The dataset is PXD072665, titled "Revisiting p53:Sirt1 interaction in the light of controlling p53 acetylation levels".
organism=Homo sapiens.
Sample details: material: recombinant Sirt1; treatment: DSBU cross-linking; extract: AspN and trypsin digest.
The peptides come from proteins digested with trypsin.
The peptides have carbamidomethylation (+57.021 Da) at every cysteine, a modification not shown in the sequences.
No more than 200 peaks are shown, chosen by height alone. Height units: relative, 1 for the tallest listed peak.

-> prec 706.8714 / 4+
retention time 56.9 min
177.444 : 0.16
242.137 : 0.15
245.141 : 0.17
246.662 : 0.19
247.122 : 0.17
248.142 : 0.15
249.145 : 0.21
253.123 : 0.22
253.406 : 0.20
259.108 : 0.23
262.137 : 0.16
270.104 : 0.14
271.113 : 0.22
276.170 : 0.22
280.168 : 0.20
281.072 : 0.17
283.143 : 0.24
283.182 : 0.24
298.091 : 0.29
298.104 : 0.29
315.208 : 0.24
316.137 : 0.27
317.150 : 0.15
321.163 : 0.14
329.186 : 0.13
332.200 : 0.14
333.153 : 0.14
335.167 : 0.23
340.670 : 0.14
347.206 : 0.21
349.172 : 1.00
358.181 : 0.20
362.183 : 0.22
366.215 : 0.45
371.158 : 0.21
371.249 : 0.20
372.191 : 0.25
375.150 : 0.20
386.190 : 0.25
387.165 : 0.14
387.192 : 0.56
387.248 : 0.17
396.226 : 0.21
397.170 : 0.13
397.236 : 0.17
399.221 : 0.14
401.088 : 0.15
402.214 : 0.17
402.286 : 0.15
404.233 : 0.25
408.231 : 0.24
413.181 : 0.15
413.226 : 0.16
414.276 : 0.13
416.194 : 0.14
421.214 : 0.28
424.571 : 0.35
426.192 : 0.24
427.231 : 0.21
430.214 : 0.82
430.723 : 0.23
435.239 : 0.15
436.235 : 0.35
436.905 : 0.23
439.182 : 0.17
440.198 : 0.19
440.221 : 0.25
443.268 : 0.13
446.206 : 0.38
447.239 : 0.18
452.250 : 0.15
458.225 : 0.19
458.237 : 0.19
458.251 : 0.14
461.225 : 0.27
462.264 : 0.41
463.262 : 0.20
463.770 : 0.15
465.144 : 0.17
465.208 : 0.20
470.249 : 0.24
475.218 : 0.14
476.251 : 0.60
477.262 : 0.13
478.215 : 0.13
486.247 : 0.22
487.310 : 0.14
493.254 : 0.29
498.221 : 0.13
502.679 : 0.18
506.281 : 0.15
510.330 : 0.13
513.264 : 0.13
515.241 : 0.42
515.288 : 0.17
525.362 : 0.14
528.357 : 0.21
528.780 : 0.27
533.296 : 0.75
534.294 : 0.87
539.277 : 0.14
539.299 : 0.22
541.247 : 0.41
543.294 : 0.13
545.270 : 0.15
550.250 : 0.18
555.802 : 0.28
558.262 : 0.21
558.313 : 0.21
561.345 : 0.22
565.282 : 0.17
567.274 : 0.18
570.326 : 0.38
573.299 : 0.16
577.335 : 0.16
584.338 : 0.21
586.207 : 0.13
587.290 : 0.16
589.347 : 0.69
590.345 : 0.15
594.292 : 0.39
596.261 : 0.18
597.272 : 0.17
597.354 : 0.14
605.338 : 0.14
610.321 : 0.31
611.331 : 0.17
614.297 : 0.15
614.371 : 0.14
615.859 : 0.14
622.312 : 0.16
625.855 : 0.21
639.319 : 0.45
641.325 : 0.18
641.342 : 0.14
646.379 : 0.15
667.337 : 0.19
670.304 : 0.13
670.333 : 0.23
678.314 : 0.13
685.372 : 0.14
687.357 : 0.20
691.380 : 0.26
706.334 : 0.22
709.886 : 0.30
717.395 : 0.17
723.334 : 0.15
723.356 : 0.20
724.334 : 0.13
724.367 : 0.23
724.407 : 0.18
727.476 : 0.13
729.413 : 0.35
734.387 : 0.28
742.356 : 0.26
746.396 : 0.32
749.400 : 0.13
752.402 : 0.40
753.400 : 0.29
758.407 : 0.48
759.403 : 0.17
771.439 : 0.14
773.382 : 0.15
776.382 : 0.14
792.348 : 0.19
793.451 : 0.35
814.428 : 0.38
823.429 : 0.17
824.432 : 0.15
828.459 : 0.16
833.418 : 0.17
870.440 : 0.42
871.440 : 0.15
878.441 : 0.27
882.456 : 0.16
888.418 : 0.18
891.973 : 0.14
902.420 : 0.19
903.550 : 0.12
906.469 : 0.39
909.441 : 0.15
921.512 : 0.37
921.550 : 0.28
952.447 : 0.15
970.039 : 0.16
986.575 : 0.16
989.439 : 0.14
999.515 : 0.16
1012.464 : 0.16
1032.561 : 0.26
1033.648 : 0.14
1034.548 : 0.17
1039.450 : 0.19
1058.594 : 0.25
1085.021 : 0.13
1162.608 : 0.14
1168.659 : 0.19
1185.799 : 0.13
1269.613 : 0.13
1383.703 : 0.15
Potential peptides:
1) FAKEIYPGQFQPSLCHKFIALSDK (99%)
Modifications: only the fixed ones | Theoretical neutral mass: 2823.4418 Da | Share of listed intensity explained: 19% | Backbone bonds with an ion: 16 of 23 | Species: Homo sapiens | Measured neutral mass: 2823.456 Da | Order not shown by the fragments: F1-K3, P7-G8, F10-Q11, S13-C15, D23-K24
Assignments: 262.137 = y2, 347.206 = b3, 349.172 = y3, 397.236 = y7(2+), 458.237 = b4-18, 462.264 = y4, 476.251 = b4, 515.288 = y5-18, 533.296 = y5, 561.345 = a5, 589.347 = b5, 590.345 = b5 13C, 646.379 = y6, 709.886 = y12(2+), 724.407 = a6, 734.387 = b6-18, 749.400 = y13-18(2+), 752.402 = b6, 753.400 = b6 13C, 758.407 = y13(2+), 793.451 = y7, 903.550 = y8-18, 906.469 = b8, 921.550 = y8, 1034.548 = b9, 1058.594 = y9